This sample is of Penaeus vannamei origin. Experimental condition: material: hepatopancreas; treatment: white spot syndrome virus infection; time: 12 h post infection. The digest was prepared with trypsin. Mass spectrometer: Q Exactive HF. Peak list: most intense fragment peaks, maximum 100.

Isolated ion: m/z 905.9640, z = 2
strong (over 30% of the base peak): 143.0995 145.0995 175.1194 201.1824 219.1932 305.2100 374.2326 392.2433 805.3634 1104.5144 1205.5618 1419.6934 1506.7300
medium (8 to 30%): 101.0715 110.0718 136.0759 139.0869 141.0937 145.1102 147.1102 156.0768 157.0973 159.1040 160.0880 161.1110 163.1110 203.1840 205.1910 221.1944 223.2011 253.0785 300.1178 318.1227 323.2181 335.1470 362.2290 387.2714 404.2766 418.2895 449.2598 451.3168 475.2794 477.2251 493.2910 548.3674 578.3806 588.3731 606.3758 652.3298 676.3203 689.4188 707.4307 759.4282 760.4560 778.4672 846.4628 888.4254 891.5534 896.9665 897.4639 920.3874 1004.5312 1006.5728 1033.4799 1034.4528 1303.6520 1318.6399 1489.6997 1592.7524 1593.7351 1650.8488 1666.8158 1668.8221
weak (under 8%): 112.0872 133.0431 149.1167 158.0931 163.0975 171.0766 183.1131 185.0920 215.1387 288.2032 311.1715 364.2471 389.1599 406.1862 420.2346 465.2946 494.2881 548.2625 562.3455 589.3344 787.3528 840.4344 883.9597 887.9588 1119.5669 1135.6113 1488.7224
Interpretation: [iTRAQ8plex]-STITALDEQAAAC[Carbamidomethyl]R
Reliability: high
Monoisotopic mass: 1809.9198 Da
Precursor error: -3.5 ppm
Bond coverage: 13 of 13
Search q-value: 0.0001
Source protein: Spectrin alpha chain (C7M84_018870, A0A3R7LUE4)
Location: 948-961
Assignments:
m/z 101.0715: Imm-Q
m/z 112.0872: Imm-R-NH3
m/z 133.0431: Imm-C(cam)
m/z 158.0931: y(1)-NH3
m/z 175.1194: y(1)
m/z 318.1227: y(2)-NH3
m/z 335.1470: y(2)
m/z 364.2471: a(1)
m/z 389.1599: y(3)-NH3
m/z 392.2433: b(1)
m/z 406.1862: y(3)
m/z 465.2946: a(2)
m/z 475.2794: b(2)-H2O
m/z 477.2251: y(4)
m/z 493.2910: b(2)
m/z 548.2625: y(5)
m/z 578.3806: a(3)
m/z 588.3731: b(3)-H2O
m/z 606.3758: b(3)
m/z 676.3203: y(6)
m/z 689.4188: b(4)-H2O
m/z 707.4307: b(4)
m/z 760.4560: b(5)-H2O
m/z 778.4672: b(5)
m/z 787.3528: y(7)-H2O
m/z 805.3634: y(7)
m/z 891.5534: b(6)
m/z 896.9665: precursor-H2O 2+
m/z 897.4639: precursor-NH3 2+
m/z 920.3874: y(8)
m/z 1006.5728: b(7)
m/z 1033.4799: y(9)
m/z 1104.5144: y(10)
m/z 1135.6113: b(8)
m/z 1205.5618: y(11)
m/z 1318.6399: y(12)
m/z 1419.6934: y(13)